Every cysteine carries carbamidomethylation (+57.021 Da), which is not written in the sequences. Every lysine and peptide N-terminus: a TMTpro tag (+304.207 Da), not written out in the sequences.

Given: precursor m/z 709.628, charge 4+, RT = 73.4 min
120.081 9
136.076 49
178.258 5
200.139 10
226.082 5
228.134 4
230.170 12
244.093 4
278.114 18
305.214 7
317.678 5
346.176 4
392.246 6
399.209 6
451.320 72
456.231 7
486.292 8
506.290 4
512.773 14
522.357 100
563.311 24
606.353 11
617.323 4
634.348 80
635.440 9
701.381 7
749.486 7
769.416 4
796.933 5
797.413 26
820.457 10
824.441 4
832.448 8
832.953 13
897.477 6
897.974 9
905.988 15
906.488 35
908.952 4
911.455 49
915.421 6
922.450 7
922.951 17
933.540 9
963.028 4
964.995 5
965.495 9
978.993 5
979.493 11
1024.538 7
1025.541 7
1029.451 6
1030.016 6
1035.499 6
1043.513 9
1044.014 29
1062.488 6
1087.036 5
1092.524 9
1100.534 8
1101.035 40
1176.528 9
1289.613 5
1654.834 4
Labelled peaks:
y2+	522.357
b4+	634.348
y1+	451.320
b6+	911.455
Y immonium	136.076
b17++ 13C	1101.035
y13++ 13C	906.488
b16++ 13C	1044.014
b5+	797.413
b3+	563.311
internal YN	278.114
b14++ 13C	922.951
y13++	905.988
y12++ 13C	832.953
a4+	606.353
b15++ 13C	979.493
internal NI-CO	200.139
y13-NH3++ 13C	897.974
y3+	635.440
F immonium	120.081
b16++	1043.513
y12++	832.448
b17++	1100.534
b14++	922.450
b7+ 13C	1025.541
intact tag	305.214
b7+	1024.538
y4+	749.486
y13-NH3++	897.477
b1+	392.246
b15++	978.993
internal EN-H2O	226.082
y11++	796.933
a5+	769.416
b2+	506.290
internal NI	228.134
b4-NH3+	617.323
internal EN	244.093
Proposed sequence: SNGAYNIFANDRESIENLAK with an M+1 precursor
Confidence: high
Alternatives: -
Elemental formula: C111[13C]14H198N30[15N]4O40
Theoretical neutral mass: 2833.4856 Da
Share of listed intensity explained: 81%
Backbone bonds with an ion: 15 of 19
Precursor neutral mass: 2834.483 Da (M+1 peak)
Order not shown by the fragments: N10-S14

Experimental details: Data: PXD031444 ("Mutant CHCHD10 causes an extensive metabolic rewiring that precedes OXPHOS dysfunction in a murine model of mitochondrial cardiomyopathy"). The sample under study is from Mus musculus. Sample details: material: heart. Proteolysis: trypsin. Spectra were acquired by HCD fragmentation; the instrument was Orbitrap Fusion Lumos.